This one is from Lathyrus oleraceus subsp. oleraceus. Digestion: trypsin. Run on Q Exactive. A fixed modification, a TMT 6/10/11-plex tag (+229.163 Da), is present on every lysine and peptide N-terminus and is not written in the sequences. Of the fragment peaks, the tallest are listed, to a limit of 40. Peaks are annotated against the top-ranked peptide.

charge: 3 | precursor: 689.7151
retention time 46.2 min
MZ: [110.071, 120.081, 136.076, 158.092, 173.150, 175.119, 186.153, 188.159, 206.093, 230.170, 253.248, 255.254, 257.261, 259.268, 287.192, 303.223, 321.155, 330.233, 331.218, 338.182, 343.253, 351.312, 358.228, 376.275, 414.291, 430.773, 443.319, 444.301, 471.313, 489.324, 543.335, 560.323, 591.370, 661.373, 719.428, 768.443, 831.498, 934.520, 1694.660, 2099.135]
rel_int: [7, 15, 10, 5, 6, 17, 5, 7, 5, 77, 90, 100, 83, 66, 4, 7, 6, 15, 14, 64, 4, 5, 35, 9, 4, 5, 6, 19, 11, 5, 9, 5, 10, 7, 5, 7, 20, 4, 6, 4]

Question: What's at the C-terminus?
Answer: R = arginine.

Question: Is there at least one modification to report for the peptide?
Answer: None to report.

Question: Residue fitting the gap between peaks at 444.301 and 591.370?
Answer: The match is phenylalanine (F): gap 147.069, residue mass 147.068.

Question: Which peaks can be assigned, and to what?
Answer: tag ion = 230.170 | y2 = 338.182 | b2 = 444.301 | y1 = 175.119 | Imm-F = 120.081 | b1 = 331.218 | b3 = 591.370 | Imm-Y = 136.076 | internal PTKPD = 768.443 | a1 = 303.223 | y2-NH3 = 321.155 | y1-NH3 = 158.092 | b4 = 719.428

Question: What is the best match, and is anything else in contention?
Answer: TLFQNEPTKPDYR
Estimated confidence: confident, 99%
Next best: none

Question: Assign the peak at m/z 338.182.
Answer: m/z 338.182 represents y2, namely the last 2 residues (YR), charge 1+.